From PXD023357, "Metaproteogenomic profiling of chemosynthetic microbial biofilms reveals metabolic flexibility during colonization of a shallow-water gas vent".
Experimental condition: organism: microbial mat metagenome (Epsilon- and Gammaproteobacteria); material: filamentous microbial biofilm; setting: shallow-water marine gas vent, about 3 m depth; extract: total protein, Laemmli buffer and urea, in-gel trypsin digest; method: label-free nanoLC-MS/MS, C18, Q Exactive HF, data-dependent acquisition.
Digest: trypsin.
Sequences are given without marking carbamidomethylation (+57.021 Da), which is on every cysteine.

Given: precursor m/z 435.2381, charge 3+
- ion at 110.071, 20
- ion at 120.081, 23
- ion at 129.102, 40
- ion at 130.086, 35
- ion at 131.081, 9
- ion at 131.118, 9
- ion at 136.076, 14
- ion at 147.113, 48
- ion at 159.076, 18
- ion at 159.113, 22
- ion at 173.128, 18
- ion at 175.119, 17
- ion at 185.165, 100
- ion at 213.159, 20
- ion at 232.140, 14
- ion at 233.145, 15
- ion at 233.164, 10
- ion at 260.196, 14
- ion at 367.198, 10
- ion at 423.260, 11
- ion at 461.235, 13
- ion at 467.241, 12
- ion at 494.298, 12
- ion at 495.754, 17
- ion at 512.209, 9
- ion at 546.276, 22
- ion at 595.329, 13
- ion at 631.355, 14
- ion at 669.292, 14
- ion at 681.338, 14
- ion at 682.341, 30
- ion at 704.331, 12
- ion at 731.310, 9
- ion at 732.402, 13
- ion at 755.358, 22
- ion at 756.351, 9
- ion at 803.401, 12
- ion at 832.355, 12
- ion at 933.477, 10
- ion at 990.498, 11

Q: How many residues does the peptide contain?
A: 12 residues long.

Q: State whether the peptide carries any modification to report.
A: None to report.

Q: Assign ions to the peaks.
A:
  147.113 y1 +K
  260.196 y2 +I
  423.260 y3 +Y
  494.298 y4 +A
  631.355 y5 +H
  732.402 y6 +T
  933.477 y8 +SN
  467.241 y8^2+
  990.498 y9 +G
  495.754 y9^2+
  546.276 y10^2+ +T
  213.159 b2 +VI
  129.102 y1-H2O
  130.086 y1-NH3
  185.165 a2
  131.081 int. TG-CO
  159.076 int. TG
  110.071 H immonium
  136.076 Y immonium

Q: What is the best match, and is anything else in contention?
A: VITGSNTHAYIK [very strong]

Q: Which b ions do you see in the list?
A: b2.

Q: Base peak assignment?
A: mz=185.165; ion=a2; description=the first 2 residues (VI), charge 1+, minus CO

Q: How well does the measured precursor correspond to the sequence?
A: The theoretical value, m/z 435.2383, yields a relative error of -0.6 ppm.

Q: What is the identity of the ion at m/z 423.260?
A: m/z 423.260 represents y3, namely the last 3 residues (YIK), charge 1+.